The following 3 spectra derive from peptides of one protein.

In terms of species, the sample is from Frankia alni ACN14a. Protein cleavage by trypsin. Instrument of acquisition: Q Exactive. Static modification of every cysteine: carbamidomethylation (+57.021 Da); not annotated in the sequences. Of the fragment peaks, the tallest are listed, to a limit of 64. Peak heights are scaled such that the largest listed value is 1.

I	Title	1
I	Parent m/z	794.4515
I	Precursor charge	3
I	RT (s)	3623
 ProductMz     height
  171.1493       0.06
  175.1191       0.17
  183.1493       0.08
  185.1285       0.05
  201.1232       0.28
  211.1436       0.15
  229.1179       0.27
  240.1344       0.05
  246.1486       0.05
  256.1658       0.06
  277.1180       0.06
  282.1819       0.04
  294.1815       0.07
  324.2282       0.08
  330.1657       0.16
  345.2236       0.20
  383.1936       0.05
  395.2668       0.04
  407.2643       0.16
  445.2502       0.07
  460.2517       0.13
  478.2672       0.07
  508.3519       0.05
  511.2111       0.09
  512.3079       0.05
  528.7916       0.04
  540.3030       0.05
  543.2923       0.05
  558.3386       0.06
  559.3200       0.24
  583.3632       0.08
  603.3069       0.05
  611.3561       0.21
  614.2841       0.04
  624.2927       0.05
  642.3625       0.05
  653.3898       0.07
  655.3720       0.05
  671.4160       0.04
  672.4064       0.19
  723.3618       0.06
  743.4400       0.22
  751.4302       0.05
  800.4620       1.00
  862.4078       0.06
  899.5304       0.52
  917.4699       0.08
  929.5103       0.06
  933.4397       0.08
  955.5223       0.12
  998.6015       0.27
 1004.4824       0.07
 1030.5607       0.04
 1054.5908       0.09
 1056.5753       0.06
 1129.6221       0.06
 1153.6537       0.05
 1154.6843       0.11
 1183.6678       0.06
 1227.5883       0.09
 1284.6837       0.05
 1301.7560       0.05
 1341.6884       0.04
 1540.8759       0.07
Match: DITPLLSTPAAFGVVVGALVDVAR (confidence 0.99)
Peak annotations:
* 175.1191 = y1
* 183.1493 = internal-PL-CO
* 185.1285 = internal-AL
* 201.1232 = a2
* 211.1436 = internal-PL
* 229.1179 = b2
* 240.1344 = internal-PAA
* 256.1658 = internal-GVV
* 324.2282 = internal-PLL
* 330.1657 = b3
* 345.2236 = y3
* 460.2517 = y4
* 512.3079 = a5
* 540.3030 = b5
* 543.2923 = internal-PAAFGV
* 559.3200 = y5
* 653.3898 = b6
* 655.3720 = y6-NH3
* 672.4064 = y6
* 743.4400 = y7
* 800.4620 = y8
* 899.5304 = y9
* 998.6015 = y10
* 1154.6843 = y12
* 1284.6837 = b13
* 1301.7560 = y13
* 1540.8759 = y16
Likely also present: YIPLALLPVWDVAACVAEVER/3 at m/z 795.43, with y5 603.3069, b6 671.4160, y7 862.4078, y8 933.4397, y9 1004.4824

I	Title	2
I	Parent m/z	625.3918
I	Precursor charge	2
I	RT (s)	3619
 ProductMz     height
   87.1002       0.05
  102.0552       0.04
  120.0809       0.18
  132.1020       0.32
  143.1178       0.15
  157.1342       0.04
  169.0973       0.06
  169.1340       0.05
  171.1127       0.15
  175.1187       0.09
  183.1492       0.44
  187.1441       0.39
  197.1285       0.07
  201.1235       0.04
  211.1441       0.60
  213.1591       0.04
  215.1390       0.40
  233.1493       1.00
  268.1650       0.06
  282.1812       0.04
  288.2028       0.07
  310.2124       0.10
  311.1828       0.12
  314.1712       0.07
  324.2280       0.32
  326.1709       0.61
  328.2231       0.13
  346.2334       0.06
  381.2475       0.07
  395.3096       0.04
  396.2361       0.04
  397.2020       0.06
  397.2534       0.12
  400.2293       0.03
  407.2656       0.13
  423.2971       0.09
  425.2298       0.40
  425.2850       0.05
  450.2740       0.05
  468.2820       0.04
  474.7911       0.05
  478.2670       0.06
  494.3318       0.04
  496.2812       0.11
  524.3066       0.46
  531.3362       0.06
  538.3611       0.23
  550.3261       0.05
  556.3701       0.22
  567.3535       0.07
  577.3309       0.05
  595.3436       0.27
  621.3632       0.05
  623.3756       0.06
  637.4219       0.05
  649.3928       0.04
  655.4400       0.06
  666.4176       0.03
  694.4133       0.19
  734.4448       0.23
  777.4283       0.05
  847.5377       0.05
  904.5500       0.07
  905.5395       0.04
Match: VAPLDVVPLLTI (confidence 0.99)
Peak annotations:
* 132.1020 = y1
* 143.1178 = a2
* 171.1127 = b2
* 215.1390 = y2-H2O
* 233.1493 = y2
* 268.1650 = b3
* 282.1812 = internal-APL
* 310.2124 = internal-VPL
* 314.1712 = internal-DVV
* 324.2280 = internal-PLL
* 326.1709 = internal-PLD
* 328.2231 = y3-H2O
* 346.2334 = y3
* 381.2475 = b4
* 423.2971 = internal-VPLL
* 468.2820 = a5
* 478.2670 = b5-H2O
* 496.2812 = b5
* 524.3066 = internal-PLDVV
* 538.3611 = y5-H2O
* 556.3701 = y5
* 567.3535 = a6
* 577.3309 = b6-H2O
* 595.3436 = b6
* 621.3632 = internal-PLDVVP
* 637.4219 = y6-H2O
* 655.4400 = y6
* 666.4176 = a7
* 694.4133 = b7
* 904.5500 = b9

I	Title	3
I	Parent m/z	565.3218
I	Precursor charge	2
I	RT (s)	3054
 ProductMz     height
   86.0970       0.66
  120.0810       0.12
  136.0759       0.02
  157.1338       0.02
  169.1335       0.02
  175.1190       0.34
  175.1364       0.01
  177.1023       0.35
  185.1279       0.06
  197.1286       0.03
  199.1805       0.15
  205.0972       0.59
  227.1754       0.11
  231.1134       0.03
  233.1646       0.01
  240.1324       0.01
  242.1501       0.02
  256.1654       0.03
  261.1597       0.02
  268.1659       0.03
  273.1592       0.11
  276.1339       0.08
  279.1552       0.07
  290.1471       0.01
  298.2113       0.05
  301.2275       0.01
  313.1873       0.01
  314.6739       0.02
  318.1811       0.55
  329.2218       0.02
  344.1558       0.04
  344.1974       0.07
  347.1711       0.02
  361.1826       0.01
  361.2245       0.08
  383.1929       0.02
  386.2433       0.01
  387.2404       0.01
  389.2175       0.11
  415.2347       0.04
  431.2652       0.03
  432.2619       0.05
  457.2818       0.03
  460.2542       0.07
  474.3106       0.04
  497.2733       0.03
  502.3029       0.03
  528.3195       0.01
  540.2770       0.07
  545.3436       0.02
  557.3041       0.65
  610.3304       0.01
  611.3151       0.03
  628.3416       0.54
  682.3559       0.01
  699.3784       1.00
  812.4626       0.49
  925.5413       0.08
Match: GFLLAAPVADR (confidence 0.99)
Peak annotations:
* 86.0970 = imm. L/I
* 120.0810 = imm. F
* 157.1338 = internal-LA-CO
* 169.1335 = internal-PV-CO
* 175.1190 = y1
* 177.1023 = a2
* 185.1279 = internal-LA
* 197.1286 = internal-PV
* 199.1805 = internal-LL-CO
* 205.0972 = b2
* 227.1754 = internal-LL
* 233.1646 = internal-FL-CO
* 240.1324 = internal-AAP
* 256.1654 = internal-LAA
* 261.1597 = internal-FL
* 268.1659 = internal-APV
* 279.1552 = y5 2+
* 290.1471 = y2
* 298.2113 = internal-LLA
* 314.6739 = y6 2+
* 318.1811 = b3
* 344.1558 = y3-NH3
* 361.1826 = y3
* 383.1929 = internal-PVAD
* 431.2652 = b4
* 460.2542 = y4
* 474.3106 = a5
* 502.3029 = b5
* 540.2770 = y5-NH3
* 557.3041 = y5
* 610.3304 = y6-H2O
* 611.3151 = y6-NH3
* 628.3416 = y6
* 682.3559 = y7-NH3
* 699.3784 = y7
* 812.4626 = y8
* 925.5413 = y9

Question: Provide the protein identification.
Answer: Adenine phosphoribosyltransferase (apt, Q0RNU1).

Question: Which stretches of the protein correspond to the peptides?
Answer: DITPLLSTPAAFGVVVGALVDVAR (41-64), GFLLAAPVADR (78-88), VAPLDVVPLLTI (178-189).

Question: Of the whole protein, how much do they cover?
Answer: 47 of 189 residues, which is 25%.